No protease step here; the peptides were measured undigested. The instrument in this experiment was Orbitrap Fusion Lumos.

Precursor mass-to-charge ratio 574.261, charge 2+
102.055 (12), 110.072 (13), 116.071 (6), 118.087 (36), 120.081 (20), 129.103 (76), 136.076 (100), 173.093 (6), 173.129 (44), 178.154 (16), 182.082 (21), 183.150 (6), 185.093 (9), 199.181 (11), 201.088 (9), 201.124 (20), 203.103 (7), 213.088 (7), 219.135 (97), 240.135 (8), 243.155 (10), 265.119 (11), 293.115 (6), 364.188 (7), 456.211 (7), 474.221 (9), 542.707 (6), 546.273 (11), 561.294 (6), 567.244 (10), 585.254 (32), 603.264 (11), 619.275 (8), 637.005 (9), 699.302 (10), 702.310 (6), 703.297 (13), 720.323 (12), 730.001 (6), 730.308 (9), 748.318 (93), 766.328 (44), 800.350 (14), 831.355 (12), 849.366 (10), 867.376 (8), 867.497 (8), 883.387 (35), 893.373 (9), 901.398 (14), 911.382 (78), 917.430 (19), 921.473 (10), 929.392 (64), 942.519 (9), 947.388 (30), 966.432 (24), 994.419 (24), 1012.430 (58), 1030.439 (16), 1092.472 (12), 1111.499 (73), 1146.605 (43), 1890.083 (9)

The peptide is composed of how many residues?
Length: 9 residues.

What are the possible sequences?
ETDKEYYTV
Confidence in the match: confident

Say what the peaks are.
[(102.055, "a1"), (118.087, "y1"), (136.076, "imm Y"), (201.124, "y2-18"), (203.103, "a2"), (213.088, "b2-18"), (219.135, "y2"), (265.119, "int(YT)"), (293.115, "int(EY)"), (364.188, "y3-18"), (456.211, "b4-18"), (474.221, "b4"), (585.254, "b5-18"), (603.264, "b5"), (748.318, "b6-18"), (766.328, "b6"), (901.398, "a7"), (911.382, "b7-18"), (917.430, "y7"), (929.392, "b7"), (1012.430, "b8-18"), (1030.439, "b8")]

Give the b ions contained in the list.
b4, b5, b6, b7 and b8.